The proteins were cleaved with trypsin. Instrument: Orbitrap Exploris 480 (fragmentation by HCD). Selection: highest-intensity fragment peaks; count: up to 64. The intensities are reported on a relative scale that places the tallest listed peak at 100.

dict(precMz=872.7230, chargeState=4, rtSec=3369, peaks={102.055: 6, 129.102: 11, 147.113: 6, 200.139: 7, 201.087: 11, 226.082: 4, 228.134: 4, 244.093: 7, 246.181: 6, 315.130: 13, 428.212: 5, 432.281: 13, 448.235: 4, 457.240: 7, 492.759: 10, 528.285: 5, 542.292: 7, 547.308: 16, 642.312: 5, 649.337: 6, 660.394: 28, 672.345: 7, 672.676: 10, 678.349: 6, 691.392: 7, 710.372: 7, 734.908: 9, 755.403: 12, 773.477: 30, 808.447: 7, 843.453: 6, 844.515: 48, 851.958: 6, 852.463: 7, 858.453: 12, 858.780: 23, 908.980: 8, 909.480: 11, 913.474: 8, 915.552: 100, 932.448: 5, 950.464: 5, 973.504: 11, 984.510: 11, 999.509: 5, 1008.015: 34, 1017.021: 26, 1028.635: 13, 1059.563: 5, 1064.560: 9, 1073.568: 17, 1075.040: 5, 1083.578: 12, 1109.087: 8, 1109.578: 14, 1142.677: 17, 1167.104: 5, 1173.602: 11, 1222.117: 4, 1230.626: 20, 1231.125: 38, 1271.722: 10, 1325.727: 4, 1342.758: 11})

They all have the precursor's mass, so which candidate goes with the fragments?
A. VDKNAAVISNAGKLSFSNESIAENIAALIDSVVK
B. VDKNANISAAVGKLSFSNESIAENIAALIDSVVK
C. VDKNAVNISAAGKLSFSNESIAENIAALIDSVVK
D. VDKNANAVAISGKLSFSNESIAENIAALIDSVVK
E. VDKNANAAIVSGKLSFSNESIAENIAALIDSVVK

VDKNANISAAVGKLSFSNESIAENIAALIDSVVK, choice B.

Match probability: 99%
Fragment annotation:
immonium E 102.055
y1-H2O 129.102
y1 147.113
internal NI-CO 200.139
internal AE 201.087
internal NE-H2O 226.082
internal NI 228.134
internal NE 244.093
y2 246.181
internal AEN 315.130
internal IAEN 428.212
y4 432.281
b9-H2O^2+ 448.235
b4 457.240
b10^2+ 492.759
b11^2+ 542.292
y5 547.308
b19^3+ 649.337
y6 660.394
b20^3+ 678.349
b14^2+ 691.392
b15^2+ 734.908
b7 755.403
y7 773.477
b16^2+ 808.447
b17-NH3^2+ 843.453
y8 844.515
b17^2+ 851.958
b17^2+ isotope 852.463
b25^3+ 858.453
b25^3+ isotope 858.780
b18^2+ 908.980
b18^2+ isotope 909.480
b9 913.474
y9 915.552
b19^2+ 973.504
b10 984.510
b20-H2O^2+ 1008.015
b20^2+ 1017.021
y10 1028.635
b21-H2O^2+ 1064.560
b21^2+ 1073.568
b11 1083.578
b22^2+ 1109.087
y11 1142.677
b23^2+ 1173.602
b24-NH3^2+ 1222.117
b24^2+ 1230.626
b24^2+ isotope 1231.125
y12 1271.722
y13-NH3 1325.727
y13 1342.758